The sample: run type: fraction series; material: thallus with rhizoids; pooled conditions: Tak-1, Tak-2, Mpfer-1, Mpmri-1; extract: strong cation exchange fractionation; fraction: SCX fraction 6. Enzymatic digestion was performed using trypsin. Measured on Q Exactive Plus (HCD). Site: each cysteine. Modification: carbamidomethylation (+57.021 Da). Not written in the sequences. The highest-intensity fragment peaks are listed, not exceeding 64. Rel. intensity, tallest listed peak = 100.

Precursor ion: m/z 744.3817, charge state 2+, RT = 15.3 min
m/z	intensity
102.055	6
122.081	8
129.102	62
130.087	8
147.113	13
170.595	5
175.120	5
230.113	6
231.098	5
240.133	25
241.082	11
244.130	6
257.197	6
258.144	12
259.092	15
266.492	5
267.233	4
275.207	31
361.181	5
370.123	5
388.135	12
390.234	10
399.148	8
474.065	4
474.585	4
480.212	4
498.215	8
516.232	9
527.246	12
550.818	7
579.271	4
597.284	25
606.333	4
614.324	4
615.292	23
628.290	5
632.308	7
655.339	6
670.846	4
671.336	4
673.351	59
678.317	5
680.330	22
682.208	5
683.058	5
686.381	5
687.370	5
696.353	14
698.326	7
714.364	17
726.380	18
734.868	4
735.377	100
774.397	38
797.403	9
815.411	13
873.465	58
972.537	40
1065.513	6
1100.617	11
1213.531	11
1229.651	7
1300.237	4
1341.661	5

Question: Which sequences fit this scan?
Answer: EEEKVVTPGEDKK
Posterior probability: 0.99

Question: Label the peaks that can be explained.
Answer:
- 102.055: a1
- 129.102: y1-H2O
- 130.087: y1-NH3
- 147.113: y1
- 231.098: a2
- 240.133: int(EK-H2O)
- 241.082: b2-H2O
- 244.130: int(DK)
- 257.197: y2-H2O
- 258.144: int(EK)
- 259.092: b2
- 275.207: y2
- 370.123: b3-H2O
- 388.135: b3
- 390.234: y3
- 399.148: int(PGED)
- 498.215: b4-H2O
- 516.232: b4
- 527.246: int(PGEDK)
- 550.818: y10²⁺
- 597.284: b5-H2O
- 606.333: y11-H2O²⁺
- 615.292: b5
- 655.339: y6-H2O
- 671.336: b12²⁺
- 673.351: y6
- 696.353: b6-H2O
- 714.364: b6
- 735.377: precursor-H2O²⁺
- 774.397: y7
- 797.403: b7-H2O
- 815.411: b7
- 873.465: y8
- 972.537: y9
- 1341.661: b12

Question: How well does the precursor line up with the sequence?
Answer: The error is -1.8 ppm, given a calculated m/z of 744.3830.

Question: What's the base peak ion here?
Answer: Peak at m/z 735.377, assigned precursor-H2O²⁺: the whole peptide after loss of water.